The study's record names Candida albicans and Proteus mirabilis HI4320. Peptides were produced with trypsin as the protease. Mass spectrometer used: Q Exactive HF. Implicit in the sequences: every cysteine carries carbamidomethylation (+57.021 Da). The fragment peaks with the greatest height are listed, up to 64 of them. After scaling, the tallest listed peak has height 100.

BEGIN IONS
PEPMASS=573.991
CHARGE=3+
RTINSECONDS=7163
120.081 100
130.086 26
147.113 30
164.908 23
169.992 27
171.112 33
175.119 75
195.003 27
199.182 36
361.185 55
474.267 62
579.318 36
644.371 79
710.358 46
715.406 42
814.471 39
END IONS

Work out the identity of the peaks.
175.12 -> y(1) +R; 361.19 -> y(3) +GE; 474.27 -> y(4) +L; 644.37 -> y(6) +GL; 715.41 -> y(7) +A; 814.47 -> y(8) +V; 579.32 -> b(5); 710.36 -> b(6) +M; 199.18 -> a(2); 171.11 -> VA internal

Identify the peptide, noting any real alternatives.
ILNHTMPVVAGLLGER - very high, 99%

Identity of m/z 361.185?
m/z 361.185, ion y(3), the last 3 residues (GER), charge 1+.

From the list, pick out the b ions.
b5 and b6.

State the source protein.
UDP-N-acetylglucosamine--N-acetylmuramyl-(pentapeptide) pyrophosphoryl-undecaprenol N-acetylglucosamine transferase (murG, B4F111, Proteus mirabilis), residues 196 to 211.

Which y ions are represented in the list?
y1, y3, y4, y6, y7 and y8.